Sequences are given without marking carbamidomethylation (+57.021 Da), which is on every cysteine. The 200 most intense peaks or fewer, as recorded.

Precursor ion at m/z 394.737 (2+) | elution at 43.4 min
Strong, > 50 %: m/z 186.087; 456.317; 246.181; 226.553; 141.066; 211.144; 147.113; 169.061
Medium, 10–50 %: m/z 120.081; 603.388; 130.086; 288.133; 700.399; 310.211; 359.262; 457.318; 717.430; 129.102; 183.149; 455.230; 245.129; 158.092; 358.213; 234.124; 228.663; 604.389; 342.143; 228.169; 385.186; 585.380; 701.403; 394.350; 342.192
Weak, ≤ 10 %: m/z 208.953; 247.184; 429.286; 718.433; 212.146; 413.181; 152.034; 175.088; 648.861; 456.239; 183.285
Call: ANFPLVK - confident, 99%
PTMs: none
Formula: C38H61N9O9
Calculated mass: 787.4592 Da
Explained intensity: 75%
Backbone bonds with an ion: 6 of 6
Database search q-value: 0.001
Residues whose order the peaks leave open: none
Assignments:
  120.081 Imm-F
  129.102 y1-H2O+
  130.086 y1-NH3+
  147.113 y1+
  158.092 a2+
  169.061 b2-NH3+
  183.149 int. PL-CO
  186.087 b2+
  211.144 int. PL
  212.146 int. PL M+1
  228.169 y2-H2O+
  228.663 y4++
  245.129 int. FP
  246.181 y2+
  247.184 y2+ M+1
  310.211 int. PLV
  358.213 int. FPL
  359.262 y3+
  413.181 b4-NH3+
  456.317 y4+
  457.318 y4+ M+1
  603.388 y5+
  604.389 y5+ M+1
  700.399 y6-NH3+
  701.403 y6-NH3+ M+1
  717.430 y6+
  718.433 y6+ M+1

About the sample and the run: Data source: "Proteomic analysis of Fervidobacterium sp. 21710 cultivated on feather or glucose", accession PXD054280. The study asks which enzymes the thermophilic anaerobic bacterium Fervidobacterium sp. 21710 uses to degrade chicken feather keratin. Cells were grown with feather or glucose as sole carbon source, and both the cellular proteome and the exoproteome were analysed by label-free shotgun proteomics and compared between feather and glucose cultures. Conditions of this sample: organism: Fervidobacterium sp; strain: DSM 21710; genome: CP126500. Enzyme: trypsin. Analysis was carried out on Orbitrap Exploris 480.